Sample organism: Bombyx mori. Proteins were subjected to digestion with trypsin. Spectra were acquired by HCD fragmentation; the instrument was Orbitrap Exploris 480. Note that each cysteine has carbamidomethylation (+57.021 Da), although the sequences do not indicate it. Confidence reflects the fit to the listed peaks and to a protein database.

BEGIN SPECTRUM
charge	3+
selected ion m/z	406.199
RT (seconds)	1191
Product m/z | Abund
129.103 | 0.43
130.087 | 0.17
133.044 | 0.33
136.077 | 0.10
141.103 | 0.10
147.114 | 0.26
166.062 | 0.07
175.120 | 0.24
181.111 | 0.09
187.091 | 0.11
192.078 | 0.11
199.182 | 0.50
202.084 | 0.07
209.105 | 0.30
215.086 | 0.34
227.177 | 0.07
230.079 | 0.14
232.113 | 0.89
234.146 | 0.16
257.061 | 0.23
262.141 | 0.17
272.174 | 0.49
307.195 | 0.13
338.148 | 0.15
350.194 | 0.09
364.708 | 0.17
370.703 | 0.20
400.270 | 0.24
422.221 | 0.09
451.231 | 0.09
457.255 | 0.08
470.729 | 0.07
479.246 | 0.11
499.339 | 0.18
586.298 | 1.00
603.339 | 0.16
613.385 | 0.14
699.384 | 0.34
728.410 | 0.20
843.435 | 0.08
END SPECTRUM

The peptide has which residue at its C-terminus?
R, that is, arginine.

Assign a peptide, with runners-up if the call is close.
CVNDN[Deamidated]NVKPR
Confidence: very strong, 98%
Could also be: none in contention

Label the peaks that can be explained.
232.11 is a2, 272.17 is y2, 133.04 is a1, 400.27 is y3, 175.12 is y1, 728.41 is y6, 499.34 is y4, 364.71 is y6^2+, 613.39 is y5, 307.20 is y5^2+, 479.25 is y8^2+, 422.22 is y7^2+, 843.44 is y7, 470.73 is y8-17^2+

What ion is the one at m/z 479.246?
What appears at m/z 479.246 is y8^2+, namely the last 8 residues (NDNNVKPR), charge 2+.

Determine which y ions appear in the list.
y1, y2, y3, y4, y5, y6, y7 and y8.

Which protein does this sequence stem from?
Apolipophorins (A0A8R2AHC4), residues 486 to 495 (other genes whose proteins hold it: 2).

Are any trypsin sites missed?
Zero missed sites.